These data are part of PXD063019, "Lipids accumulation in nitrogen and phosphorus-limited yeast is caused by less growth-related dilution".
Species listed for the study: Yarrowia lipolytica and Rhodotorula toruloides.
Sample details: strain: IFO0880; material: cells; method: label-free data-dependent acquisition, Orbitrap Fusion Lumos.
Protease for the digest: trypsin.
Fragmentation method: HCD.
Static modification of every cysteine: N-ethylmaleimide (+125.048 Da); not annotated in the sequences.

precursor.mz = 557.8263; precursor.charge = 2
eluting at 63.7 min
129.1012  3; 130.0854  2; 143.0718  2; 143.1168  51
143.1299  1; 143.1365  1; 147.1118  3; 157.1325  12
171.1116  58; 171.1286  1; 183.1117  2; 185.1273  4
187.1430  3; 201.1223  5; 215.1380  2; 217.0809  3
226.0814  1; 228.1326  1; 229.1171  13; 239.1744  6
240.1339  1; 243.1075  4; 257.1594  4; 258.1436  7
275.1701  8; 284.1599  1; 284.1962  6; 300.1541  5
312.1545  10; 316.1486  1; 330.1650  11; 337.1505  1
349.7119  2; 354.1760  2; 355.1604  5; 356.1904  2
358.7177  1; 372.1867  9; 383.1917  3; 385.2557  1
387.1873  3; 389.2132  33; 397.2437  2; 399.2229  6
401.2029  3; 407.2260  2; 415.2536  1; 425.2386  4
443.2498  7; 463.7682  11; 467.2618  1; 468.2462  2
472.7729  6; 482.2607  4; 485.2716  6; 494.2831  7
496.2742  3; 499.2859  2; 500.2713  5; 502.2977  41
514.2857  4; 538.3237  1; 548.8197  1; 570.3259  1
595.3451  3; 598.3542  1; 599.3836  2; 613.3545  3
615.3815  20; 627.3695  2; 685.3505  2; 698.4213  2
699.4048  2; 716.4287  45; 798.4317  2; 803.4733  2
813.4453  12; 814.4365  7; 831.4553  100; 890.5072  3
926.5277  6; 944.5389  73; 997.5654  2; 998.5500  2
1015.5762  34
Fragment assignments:
- 831.4553: y7
- 944.5389: y8
- 171.1116: b2
- 143.1168: a2
- 716.4287: y6
- 502.2977: y4
- 1015.5762: y9
- 389.2132: y3
- 615.3815: y5
- 229.1171: internal-ID
- 813.4453: y7-H2O
- 157.1325: internal-AI-CO
- 330.1650: internal-IDT
- 463.7682: y8-H2O 2+
- 312.1545: internal-IDT-H2O
- 372.1867: y3-NH3
- 275.1701: y2
- 814.4365: y7-NH3
- 258.1436: y2-NH3
- 443.2498: internal-IDTI
- 485.2716: y4-NH3
- 926.5277: y8-H2O
- 472.7729: y8 2+
- 399.2229: b4
- 284.1962: b3
- 201.1223: internal-ID-CO
- 300.1541: internal-AID
- 500.2713: b5
- 185.1273: internal-AI
- 257.1594: y2-H2O
- 482.2607: b5-H2O
- 243.1075: internal-NQ
- 147.1118: y1
- 217.0809: internal-DT
- 129.1012: y1-H2O
- 401.2029: internal-AIDT
- 595.3451: b6-H2O
- 613.3545: b6
- 187.1430: internal-TI-CO
- 215.1380: internal-TI
- 407.2260: y7-H2O 2+
- 699.4048: y6-NH3
- 997.5654: y9-H2O
- 130.0854: y1-NH3
- 998.5500: y9-NH3
- 356.1904: internal-LNQ
- 499.2859: y9-H2O 2+
- 698.4213: y6-H2O
- 349.7119: y6-H2O 2+
- 228.1326: internal-LN
- 548.8197: precursor-H2O 2+
- 358.7177: y6 2+
- 598.3542: y5-NH3
Best candidate: VAIDTILNQK - 99%
Calculated monoisotopic mass: 1113.6394 Da
Explained intensity: 90%
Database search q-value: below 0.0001
Measured neutral mass: 1113.638 Da
Order not fixed by the main ion series: none